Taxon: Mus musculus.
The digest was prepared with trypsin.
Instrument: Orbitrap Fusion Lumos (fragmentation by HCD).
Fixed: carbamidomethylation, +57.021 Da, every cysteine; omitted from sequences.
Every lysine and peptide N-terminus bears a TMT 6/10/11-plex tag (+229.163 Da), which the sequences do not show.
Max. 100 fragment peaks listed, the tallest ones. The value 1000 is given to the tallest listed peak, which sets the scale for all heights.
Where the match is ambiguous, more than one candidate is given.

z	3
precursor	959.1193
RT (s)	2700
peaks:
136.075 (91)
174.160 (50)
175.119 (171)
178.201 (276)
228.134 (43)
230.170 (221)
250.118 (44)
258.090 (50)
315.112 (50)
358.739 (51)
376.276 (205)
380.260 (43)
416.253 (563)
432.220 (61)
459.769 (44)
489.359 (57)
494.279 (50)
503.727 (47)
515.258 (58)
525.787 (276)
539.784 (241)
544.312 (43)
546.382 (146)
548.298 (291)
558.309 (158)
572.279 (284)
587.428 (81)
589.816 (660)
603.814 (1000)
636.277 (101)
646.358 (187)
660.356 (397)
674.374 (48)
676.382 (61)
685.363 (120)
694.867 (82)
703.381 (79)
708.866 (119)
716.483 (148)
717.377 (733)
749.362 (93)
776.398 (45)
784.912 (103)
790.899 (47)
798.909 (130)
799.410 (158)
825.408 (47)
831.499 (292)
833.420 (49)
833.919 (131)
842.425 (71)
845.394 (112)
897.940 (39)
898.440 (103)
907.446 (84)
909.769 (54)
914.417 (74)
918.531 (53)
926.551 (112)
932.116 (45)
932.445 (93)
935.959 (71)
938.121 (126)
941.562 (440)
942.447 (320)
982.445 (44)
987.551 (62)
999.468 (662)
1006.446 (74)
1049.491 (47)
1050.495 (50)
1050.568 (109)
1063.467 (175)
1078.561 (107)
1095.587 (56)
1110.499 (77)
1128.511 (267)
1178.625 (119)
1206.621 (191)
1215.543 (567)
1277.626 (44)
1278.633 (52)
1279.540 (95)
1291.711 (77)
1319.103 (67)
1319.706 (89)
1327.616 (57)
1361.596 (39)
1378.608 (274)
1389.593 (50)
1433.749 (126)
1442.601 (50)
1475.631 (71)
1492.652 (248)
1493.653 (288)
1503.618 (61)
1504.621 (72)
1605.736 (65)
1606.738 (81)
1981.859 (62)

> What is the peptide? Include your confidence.
* KEDSCQLNYSEGPCLGM(+15.99)QER (confidence 99%)

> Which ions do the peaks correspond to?
136.075 is imm. Y; 175.119 is y1; 230.170 is tag ion; 315.112 is internal-GPC; 358.739 is b2++; 416.253 is b3++; 432.220 is y3; 459.769 is b4++; 503.727 is y8++; 515.258 is y4-CH4SO; 539.784 is b5++; 572.279 is y5-CH4SO; 587.428 is b1; 603.814 is b6++; 636.277 is y5; 660.356 is b7++; 685.363 is y6-CH4SO; 708.866 is b8-NH3++; 717.377 is b8++; 749.362 is y6; 798.909 is b9++; 799.410 is b9++ M+1; 831.499 is b3; 833.420 is b10-H2O++; 833.919 is b10-NH3++; 842.425 is b10++; 845.394 is y7-CH4SO; 897.940 is b11-H2O++; 898.440 is b11-NH3++; 918.531 is b4; 942.447 is y8-CH4SO; 999.468 is y9-CH4SO; 1006.446 is y8; 1050.568 is a5; 1063.467 is y9; 1078.561 is b5; 1128.511 is y10-CH4SO; 1178.625 is a6; 1206.621 is b6; 1215.543 is y11-CH4SO; 1279.540 is y11; 1291.711 is a7; 1319.706 is b7; 1378.608 is y12-CH4SO; 1433.749 is b8; 1442.601 is y12; 1492.652 is y13-CH4SO; 1493.653 is y13-CH4SO M+1; 1605.736 is y14-CH4SO; 1606.738 is y14-CH4SO M+1

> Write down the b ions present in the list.
b1, b2, b3, b4, b5, b6, b7, b8, b9 and b10.

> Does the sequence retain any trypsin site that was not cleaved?
The missed-cleavage count is 1, with no cut after K1.